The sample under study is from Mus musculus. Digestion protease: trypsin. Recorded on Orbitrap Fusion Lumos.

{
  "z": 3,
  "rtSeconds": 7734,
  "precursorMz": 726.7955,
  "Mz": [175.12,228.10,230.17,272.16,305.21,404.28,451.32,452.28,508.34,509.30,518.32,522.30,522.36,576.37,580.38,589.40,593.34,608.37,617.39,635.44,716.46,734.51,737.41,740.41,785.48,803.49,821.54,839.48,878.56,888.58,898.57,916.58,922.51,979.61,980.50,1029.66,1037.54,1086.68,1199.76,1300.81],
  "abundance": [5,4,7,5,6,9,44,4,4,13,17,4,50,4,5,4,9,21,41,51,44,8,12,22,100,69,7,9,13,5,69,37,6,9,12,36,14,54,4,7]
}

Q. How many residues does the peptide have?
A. Length: 16 residues.

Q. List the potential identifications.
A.
#1 (tmtpro)-VNVVSILGITGSVLAK(tmtpro), probability 99%

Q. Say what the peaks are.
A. 451.32 (y1), 522.36 (y2), 635.44 (y3), 734.51 (y4), 821.54 (y5), 878.56 (y6), 979.61 (y7), 404.28 (b1), 518.32 (b2), 617.39 (b3), 716.46 (b4), 803.49 (b5), 916.58 (b6), 1029.66 (b7), 1086.68 (b8), 1199.76 (b9), 1300.81 (b10), 785.48 (b5-H2O), 898.57 (b6-H2O), 589.40 (a3), 888.58 (a6), 272.16 (int(GIT)), 305.21 (whole tag)
Another precursor seems to contribute: (tmtpro)-FGVEQDVDM(ox)VFASFIR (3+, m/z 727.37): 175.12 (y1), 509.30 (b2), 522.30 (y4), 593.34 (y5), 608.37 (b3), 737.41 (b4), 740.41 (y6), 839.48 (y7), 980.50 (b6)